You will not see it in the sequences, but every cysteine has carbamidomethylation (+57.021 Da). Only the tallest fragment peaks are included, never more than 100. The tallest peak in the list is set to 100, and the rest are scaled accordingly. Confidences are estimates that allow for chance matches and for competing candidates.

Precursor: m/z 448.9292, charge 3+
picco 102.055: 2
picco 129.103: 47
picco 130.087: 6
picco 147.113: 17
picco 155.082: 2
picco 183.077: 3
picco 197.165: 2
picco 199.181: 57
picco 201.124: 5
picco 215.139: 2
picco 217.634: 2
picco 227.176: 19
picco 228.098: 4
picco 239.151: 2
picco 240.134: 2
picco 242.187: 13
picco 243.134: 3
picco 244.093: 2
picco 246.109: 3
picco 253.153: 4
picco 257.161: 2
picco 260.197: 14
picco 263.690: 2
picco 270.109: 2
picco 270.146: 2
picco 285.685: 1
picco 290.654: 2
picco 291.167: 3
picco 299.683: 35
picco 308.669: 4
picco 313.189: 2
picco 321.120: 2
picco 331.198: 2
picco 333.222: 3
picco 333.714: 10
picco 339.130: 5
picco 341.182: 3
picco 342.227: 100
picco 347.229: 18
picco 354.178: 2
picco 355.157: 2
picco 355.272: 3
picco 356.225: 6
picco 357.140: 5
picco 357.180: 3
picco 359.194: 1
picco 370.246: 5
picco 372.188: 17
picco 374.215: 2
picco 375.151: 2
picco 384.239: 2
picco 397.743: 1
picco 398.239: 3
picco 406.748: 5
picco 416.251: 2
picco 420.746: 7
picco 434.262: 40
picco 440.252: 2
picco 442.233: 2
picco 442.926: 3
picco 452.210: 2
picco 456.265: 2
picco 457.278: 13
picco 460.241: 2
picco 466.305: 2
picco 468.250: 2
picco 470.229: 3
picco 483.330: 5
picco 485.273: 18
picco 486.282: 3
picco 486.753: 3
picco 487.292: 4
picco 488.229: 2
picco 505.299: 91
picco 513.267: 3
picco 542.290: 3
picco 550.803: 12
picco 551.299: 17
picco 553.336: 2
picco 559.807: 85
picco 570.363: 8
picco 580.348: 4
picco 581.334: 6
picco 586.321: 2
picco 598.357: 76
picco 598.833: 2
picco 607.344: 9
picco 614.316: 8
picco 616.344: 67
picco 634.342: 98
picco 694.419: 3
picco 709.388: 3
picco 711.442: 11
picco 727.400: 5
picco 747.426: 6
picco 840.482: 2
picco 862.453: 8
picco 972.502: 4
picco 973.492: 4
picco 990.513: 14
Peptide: LLKQDIEASSLK
Probability correct: 99%
Formula: C59H105N15O20
Precursor error: -0.2 ppm
Share of listed intensity explained: 80%
Bonds covered: 11 of 11
Measured neutral mass: 1343.766 Da
Order taken from the database: none
Interpreted peaks: y6+ 634.342, y5+ 505.299, y10++ 559.807, b5+ 598.357, y11++ 616.344, a2+ 199.181, y1-H2O+ 129.103, y4+ 434.262, b5++ 299.683, b2+ 227.176, internal-LKQD 485.273, y3+ 347.229, y1+ 147.113, internal-KQD 372.188, y10-NH3++ 551.299, y9+ 990.513, y2+ 260.197, y2-H2O+ 242.187, y10-H2O++ 550.803, b6+ 711.442, y11-H2O++ 607.344, y8+ 862.453, a5+ 570.363, b7++ 420.746, y1-NH3+ 130.087, b6++ 356.225, y7+ 747.426, b5-NH3+ 581.334, internal-SL 201.124, b4+ 483.330, internal-LKQ 370.246, b5-H2O+ 580.348, y9-NH3+ 973.492, y5-H2O+ 487.292, internal-ASS-H2O 228.098, y5++ 253.153, y6-H2O++ 308.669, y9-H2O+ 972.502, y9-H2O++ 486.753, p-H2O+++ 442.926, internal-IE 243.134, b3+ 355.272, internal-QDI 357.180, b6-NH3+ 694.419, b5-NH3++ 291.167, internal-ASS 246.109, b7+ 840.482, internal-QD 244.093, y4-H2O+ 416.251, y7++ 374.215, y4++ 217.634, internal-KQ 257.161, internal-EASS 375.151, imm. E 102.055, b4-NH3+ 466.305, internal-IE-CO 215.139, b8++ 456.265, internal-ASSL 359.194

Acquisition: Recorded for this sample: run type: standard. Fragmentation mode: HCD. Sample: chemically synthesised peptides.